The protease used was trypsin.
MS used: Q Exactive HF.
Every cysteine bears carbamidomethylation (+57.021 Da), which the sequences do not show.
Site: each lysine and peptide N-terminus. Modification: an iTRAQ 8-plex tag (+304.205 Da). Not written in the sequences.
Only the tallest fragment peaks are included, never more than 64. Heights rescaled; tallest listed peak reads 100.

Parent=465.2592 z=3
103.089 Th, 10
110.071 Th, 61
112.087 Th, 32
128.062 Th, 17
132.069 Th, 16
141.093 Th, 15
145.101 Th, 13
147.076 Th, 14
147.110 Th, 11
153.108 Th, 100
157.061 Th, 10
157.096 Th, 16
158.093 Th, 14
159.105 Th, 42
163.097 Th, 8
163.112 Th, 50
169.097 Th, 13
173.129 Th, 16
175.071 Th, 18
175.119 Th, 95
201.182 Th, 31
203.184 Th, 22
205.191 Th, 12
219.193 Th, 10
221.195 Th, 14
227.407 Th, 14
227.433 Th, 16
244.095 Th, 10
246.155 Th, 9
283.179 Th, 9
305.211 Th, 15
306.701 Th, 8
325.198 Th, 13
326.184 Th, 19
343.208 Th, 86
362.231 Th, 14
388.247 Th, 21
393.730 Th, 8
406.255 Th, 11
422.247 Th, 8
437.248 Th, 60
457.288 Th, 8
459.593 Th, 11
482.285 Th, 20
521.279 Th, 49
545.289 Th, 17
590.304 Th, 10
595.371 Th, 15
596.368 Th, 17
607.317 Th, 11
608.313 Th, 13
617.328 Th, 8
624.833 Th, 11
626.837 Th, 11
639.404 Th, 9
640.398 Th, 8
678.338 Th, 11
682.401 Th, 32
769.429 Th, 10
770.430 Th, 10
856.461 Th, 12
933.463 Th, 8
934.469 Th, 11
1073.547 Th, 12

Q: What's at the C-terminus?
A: Arginine, symbol R.

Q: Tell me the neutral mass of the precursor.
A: Multiplying (m/z − 1.00728) by 3 gives a neutral mass of 1392.756 Da.

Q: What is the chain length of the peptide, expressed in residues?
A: Its length is 10 residues.

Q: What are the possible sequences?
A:
1. TDSSSLRPAR, 99%

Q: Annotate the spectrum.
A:
- 175.119: y1
- 343.208: y3
- 437.248: y8++
- 521.279: b2
- 112.087: imm(R-NH3)
- 682.401: y6-NH3
- 482.285: y4-NH3
- 326.184: y3-NH3
- 595.371: y5-NH3
- 305.211: intact tag
- 158.093: y1-NH3
- 608.313: b3
- 325.198: y3-H2O
- 856.461: y8-NH3
- 459.593: precursor-NH3+++
- 406.255: b1
- 769.429: y7-NH3
- 590.304: b3-H2O
- 246.155: y2
- 306.701: y5++
- 393.730: y7++